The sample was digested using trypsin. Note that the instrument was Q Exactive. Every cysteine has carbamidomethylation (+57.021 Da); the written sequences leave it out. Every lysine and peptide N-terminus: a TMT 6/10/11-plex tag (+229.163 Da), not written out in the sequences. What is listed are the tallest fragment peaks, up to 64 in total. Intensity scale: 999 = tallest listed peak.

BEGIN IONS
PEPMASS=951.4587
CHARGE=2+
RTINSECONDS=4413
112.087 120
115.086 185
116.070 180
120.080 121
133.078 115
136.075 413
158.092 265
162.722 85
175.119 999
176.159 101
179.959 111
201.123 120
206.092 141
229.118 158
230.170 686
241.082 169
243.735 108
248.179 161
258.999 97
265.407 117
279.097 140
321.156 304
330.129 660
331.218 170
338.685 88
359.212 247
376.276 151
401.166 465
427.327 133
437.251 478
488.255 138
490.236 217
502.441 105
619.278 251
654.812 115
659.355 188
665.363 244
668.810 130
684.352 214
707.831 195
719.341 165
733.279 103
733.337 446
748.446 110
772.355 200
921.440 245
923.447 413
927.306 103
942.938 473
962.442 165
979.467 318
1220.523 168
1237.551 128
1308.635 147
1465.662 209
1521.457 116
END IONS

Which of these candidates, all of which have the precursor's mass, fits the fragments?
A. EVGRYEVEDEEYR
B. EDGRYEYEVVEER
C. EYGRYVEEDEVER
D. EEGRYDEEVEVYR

It is D, EEGRYDEEVEVYR.

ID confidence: near certain
Identified fragments: y1 = 175.12, y3 = 437.25, y5 = 665.36, y7 = 923.45, y11++ = 707.83, y12++ = 772.36, b1 = 359.21, b2 = 488.26, b6 = 979.47, b6++ = 490.24, b8 = 1237.55, b8++ = 619.28, b9++ = 668.81, b10 = 1465.66, b10++ = 733.34, y1-NH3 = 158.09, y2-NH3 = 321.16, b4-NH3 = 684.35, b6-NH3 = 962.44, b8-NH3 = 1220.52, a1 = 331.22, p-NH3++ = 942.94, internal EV-CO = 201.12, internal EV = 229.12, internal YD = 279.10, R-NH3 immonium = 112.09, Y immonium = 136.08, whole tag = 230.17